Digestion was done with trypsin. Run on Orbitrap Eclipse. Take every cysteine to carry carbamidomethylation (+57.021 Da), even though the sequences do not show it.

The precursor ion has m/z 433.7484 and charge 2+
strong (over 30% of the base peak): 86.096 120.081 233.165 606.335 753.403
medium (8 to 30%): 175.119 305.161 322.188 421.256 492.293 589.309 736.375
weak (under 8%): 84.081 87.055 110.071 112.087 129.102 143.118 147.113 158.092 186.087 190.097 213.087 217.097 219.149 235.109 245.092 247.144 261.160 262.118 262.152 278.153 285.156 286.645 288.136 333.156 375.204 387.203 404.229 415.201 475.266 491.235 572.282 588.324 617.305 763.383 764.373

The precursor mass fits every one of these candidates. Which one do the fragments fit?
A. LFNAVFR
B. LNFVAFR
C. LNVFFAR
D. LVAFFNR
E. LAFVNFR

It is A, LFNAVFR. The counts of b and y ions that match are 8 for A, 5 for B, 2 for C, 2 for D and 3 for E.

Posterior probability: 99%
Peak assignments: 86.096 (immonium L/I), 87.055 (immonium N), 112.087 (immonium R-NH3), 120.081 (immonium F), 158.092 (y1-NH3), 175.119 (y1), 186.087 (NA internal), 219.149 (VF-CO internal), 233.165 (a2), 247.144 (VF internal), 261.160 (b2), 262.118 (FN internal), 285.156 (NAV internal), 305.161 (y2-NH3), 322.188 (y2), 333.156 (FNA internal), 375.204 (b3), 404.229 (y3-NH3), 421.256 (y3), 475.266 (y4-NH3), 492.293 (y4), 589.309 (y5-NH3), 606.335 (y5), 736.375 (y6-NH3), 753.403 (y6)